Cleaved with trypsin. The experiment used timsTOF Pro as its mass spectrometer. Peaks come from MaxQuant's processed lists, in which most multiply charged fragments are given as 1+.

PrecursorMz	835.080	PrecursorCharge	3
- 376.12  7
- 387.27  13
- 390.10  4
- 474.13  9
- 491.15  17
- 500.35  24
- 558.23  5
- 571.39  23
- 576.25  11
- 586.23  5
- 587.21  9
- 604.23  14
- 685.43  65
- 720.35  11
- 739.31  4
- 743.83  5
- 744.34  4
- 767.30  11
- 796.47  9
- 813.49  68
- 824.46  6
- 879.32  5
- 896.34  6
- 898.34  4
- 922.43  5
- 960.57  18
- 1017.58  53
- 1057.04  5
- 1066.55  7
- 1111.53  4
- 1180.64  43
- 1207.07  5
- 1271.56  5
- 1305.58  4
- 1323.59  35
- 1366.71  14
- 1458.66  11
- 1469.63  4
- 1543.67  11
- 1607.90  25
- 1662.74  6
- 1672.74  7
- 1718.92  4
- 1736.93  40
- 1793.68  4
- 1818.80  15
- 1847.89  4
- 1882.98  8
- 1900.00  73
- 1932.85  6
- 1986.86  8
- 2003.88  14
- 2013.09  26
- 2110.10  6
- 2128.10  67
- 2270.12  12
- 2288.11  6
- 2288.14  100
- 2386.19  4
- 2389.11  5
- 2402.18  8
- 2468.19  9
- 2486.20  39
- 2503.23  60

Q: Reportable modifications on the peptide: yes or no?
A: Yes - carbamidomethylation on C3.

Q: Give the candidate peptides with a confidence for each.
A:
* TNC[Carbamidomethyl]DLYEKLGEYGFQNAILVR	almost certain

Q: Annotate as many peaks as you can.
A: [(376.12, "b(3)"), (387.27, "y(3)"), (390.10, "internal-NC[Carbamidomethyl]D"), (474.13, "b(4)-17"), (491.15, "b(4)"), (500.35, "y(4)"), (571.39, "y(5)"), (576.25, "a(5)"), (586.23, "b(5)-18"), (587.21, "b(5)-17"), (604.23, "b(5)"), (685.43, "y(6)"), (739.31, "a(6)"), (743.83, "b(12)^2+"), (767.30, "b(6)"), (796.47, "y(7)-17"), (813.49, "y(7)"), (879.32, "b(7)-17"), (896.34, "b(7)"), (960.57, "y(8)"), (1017.58, "y(9)"), (1180.64, "y(10)"), (1305.58, "b(11)-18"), (1323.59, "b(11)"), (1366.71, "y(12)"), (1469.63, "b(12)-17"), (1543.67, "b(13)"), (1607.90, "y(14)"), (1672.74, "b(14)-18"), (1718.92, "y(15)-18"), (1736.93, "y(15)"), (1818.80, "b(15)"), (1882.98, "y(16)-17"), (1900.00, "y(16)"), (1932.85, "b(16)"), (1986.86, "b(17)-17"), (2003.88, "b(17)"), (2013.09, "y(17)"), (2110.10, "y(18)-18"), (2128.10, "y(18)"), (2270.12, "y(19)-18"), (2288.14, "y(19)"), (2402.18, "y(20)"), (2503.23, "p")]

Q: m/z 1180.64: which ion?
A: m/z: 1180.64 | Ion: y(10) | Description: the last 10 residues (YGFQNAILVR), charge 1+